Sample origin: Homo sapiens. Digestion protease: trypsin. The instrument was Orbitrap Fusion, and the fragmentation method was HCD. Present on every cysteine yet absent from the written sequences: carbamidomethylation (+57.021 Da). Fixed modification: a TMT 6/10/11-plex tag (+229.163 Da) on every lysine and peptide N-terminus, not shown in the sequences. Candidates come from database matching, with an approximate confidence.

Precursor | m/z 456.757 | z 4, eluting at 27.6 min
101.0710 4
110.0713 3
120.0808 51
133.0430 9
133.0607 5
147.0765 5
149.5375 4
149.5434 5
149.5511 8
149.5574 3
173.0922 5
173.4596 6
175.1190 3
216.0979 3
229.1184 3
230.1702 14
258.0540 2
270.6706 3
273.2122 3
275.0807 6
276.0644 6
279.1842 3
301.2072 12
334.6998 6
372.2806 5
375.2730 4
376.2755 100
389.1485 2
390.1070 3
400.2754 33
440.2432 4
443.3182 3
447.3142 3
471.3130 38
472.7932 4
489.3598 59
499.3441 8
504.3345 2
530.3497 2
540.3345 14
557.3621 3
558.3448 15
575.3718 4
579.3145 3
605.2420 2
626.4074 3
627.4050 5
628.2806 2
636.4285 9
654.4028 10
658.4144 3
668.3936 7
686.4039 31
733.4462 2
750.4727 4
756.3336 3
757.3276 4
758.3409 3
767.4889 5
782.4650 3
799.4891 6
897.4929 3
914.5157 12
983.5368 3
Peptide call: AVASQLDCNFLK
Reliability: 99%
Alternatives: -
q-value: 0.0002 | Protein match: 26S proteasome regulatory subunit 10B (PSMC6, P62333) | Protein positions: 186-197 | Protein's organism: Homo sapiens | Measured neutral mass: 1822.999 Da
Peak assignments: 101.0710 [Imm-Q] | 120.0808 [Imm-F] | 133.0430 [Imm-C(cam)] | 216.0979 [int(SQ)] | 229.1184 [int(LD)] | 230.1702 [tag ion] | 273.2122 [a1] | 275.0807 [int(CN)] | 276.0644 [int(DC)] | 301.2072 [b1] | 372.2806 [a2] | 376.2755 [y1] | 389.1485 [int(LDC)] | 390.1070 [int(DCN)] | 400.2754 [b2] | 443.3182 [a3] | 471.3130 [b3] | 489.3598 [y2] | 530.3497 [a4] | 540.3345 [b4-H2O] | 558.3448 [b4] | 636.4285 [y3] | 668.3936 [b5-H2O] | 686.4039 [b5] | 733.4462 [y4-NH3] | 750.4727 [y4] | 782.4650 [b6-NH3] | 799.4891 [b6] | 897.4929 [b7-NH3] | 914.5157 [b7]